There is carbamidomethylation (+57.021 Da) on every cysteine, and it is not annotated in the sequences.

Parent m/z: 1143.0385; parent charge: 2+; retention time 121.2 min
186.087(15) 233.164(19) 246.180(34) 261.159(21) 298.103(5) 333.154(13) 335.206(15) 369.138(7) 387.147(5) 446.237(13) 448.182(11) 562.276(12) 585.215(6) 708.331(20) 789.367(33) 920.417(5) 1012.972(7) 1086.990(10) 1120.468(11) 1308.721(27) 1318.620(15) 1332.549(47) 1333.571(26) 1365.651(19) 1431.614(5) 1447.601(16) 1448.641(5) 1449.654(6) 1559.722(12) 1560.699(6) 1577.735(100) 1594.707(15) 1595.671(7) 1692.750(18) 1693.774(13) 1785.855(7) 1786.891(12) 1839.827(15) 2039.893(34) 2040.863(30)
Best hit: LFGQFDPDLERFEEGSGDVK
Match confidence: good, 90%
Mods: none
Formula: C102H149N25O35
Precursor mass error: -1.0 ppm
Share of listed intensity explained: 61%
Bond coverage: 8 of 19
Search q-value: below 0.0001
Protein's organism: Mytilus edulis
Fragment matches:
mz,ion
246.180,y2
562.276,y6
1365.651,y12
1577.735,y14
789.367,y14++
1692.750,y15
1839.827,y16
1012.972,y18++
261.159,b2
446.237,b4
708.331,b6
920.417,b8
1318.620,b11
2039.893,b18
1559.722,y14-H2O
1560.699,y14-NH3
233.164,a2
186.087,internal GQ
333.154,internal FGQ
448.182,internal GQFD

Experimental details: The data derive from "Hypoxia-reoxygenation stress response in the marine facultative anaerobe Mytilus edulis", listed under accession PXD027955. The analysed material came from Mytilus edulis. Sample conditions: material: digestive gland mitochondria; extract: phosphoprotein enrichment; treatment: hypoxia-reoxygenation (10 min anoxia, 15 min reoxygenation). Protease: trypsin. Spectrometer: Q Exactive.